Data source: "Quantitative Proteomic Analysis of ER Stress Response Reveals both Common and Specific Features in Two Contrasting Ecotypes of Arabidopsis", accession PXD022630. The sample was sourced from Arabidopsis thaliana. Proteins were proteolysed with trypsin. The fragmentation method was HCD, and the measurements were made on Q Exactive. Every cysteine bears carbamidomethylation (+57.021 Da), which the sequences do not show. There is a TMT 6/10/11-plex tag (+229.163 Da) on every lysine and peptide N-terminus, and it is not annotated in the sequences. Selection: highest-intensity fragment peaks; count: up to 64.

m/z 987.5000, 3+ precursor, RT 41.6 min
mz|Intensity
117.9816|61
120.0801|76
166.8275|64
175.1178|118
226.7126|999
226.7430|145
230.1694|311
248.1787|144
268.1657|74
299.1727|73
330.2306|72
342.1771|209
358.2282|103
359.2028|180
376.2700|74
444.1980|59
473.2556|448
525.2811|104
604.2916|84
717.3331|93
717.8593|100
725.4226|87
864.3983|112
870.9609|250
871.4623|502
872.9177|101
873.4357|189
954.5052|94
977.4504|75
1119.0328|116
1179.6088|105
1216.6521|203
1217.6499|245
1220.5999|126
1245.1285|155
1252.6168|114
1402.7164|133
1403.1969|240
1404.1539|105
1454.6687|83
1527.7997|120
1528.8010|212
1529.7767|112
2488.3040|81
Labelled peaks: 175.12 -> y1, 359.20 -> y3, 725.42 -> y7, 1216.65 -> y11, 1527.80 -> y14, 870.96 -> y16++, 2488.30 -> y22, 358.23 -> b1, 473.26 -> b2, 604.29 -> b3, 864.40 -> b5, 1220.60 -> b8, 872.92 -> b13++, 342.18 -> y3-NH3, 330.23 -> a1, 268.17 -> internal-PLG, 120.08 -> immonium F, 230.17 -> intact tag, 871.46 -> y16++ isotope, 1217.65 -> y11 isotope, 1528.80 -> y14 isotope
Peptide: QDMPYLQDGRPVDMVFNPLGVPSR (fairly confident, 90%)
Mods: only the fixed ones | Theoretical neutral mass: 2959.4887 Da | Share of listed intensity explained: 52% | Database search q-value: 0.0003